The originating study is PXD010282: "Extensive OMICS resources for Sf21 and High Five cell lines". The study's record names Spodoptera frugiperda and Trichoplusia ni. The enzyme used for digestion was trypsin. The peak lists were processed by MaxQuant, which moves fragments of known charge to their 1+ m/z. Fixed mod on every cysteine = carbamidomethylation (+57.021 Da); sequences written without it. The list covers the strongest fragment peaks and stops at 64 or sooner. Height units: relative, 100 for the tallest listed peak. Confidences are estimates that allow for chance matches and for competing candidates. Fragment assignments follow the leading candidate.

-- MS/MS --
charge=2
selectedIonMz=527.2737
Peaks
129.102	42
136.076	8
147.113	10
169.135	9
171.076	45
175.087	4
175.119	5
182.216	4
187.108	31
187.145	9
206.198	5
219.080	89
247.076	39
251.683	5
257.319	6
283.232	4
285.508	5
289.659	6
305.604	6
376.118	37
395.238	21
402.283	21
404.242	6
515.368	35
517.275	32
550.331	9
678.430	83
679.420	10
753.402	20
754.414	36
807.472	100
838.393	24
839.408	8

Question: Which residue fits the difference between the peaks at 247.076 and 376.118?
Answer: Taking the difference yields 129.042, in agreement with glutamate (E), residue mass 129.043.

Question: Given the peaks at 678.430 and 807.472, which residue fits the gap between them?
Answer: A difference of 129.042 is observed; it matches glutamate (E), residue mass 129.043.

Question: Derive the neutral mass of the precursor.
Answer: 1052.533 Da [(m/z − 1.00728) × 2].

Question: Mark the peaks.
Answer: 147.11 = y1, 402.28 = y3, 515.37 = y4, 678.43 = y5, 807.47 = y6, 404.24 = y6(2+), 247.08 = b2, 376.12 = b3, 129.10 = y1-H2O, 395.24 = y6-H2O(2+), 219.08 = a2, 136.08 = Y immonium

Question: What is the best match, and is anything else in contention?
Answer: DMEYIVRK (0.99)

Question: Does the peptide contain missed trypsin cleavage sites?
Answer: 1, located after R7.

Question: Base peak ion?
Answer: The ion at m/z 807.472 is y6, corresponding to the last 6 residues (EYIVRK), charge 1+.

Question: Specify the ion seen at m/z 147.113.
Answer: You are looking at y1 at m/z 147.113, which corresponds to the last residue (K), charge 1+.

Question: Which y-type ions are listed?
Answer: y1, y3, y4, y5 and y6.